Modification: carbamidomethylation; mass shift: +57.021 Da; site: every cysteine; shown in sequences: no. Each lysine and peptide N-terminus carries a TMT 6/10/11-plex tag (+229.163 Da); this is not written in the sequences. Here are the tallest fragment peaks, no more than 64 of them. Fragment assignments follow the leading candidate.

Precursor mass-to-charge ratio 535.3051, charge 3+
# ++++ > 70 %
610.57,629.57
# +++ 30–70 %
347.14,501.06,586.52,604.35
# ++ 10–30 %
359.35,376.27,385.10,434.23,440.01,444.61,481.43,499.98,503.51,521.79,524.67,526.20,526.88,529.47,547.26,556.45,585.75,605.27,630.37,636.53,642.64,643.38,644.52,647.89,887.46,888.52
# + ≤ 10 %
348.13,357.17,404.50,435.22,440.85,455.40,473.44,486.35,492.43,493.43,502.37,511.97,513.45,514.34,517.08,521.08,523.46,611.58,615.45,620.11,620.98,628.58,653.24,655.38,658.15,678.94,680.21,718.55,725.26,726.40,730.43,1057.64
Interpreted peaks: y3 (347.14) | y4 (434.23) | y5 (547.26) | y6 (604.35) | y7++ (359.35) | y9++ (481.43) | y10++ (524.67) | b3 (556.45) | b4 (643.38) | b6 (887.46) | b6++ (444.61) | b7++ (501.06) | b8 (1057.64) | b9++ (585.75) | b10++ (629.57) | b11++ (658.15) | y4 isotope (435.22) | y6 isotope (605.27)
Possible identities:
1. QVVSPFLGISGDR (99%)
Modifications: only the fixed ones | Chemical formula: C69[13C]4H119N18[15N]O21 | Calculated monoisotopic mass: 1602.8932 Da | Share of listed intensity explained: 44% | Bonds covered: 8 of 12 | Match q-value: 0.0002 | Species: Homo sapiens

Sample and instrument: Sample origin: Homo sapiens. The sample: fraction: 17. Peptides were generated by digestion with trypsin. Measured on Orbitrap Fusion Lumos (CID). Expect fragment mass errors of up to 0.5 m/z.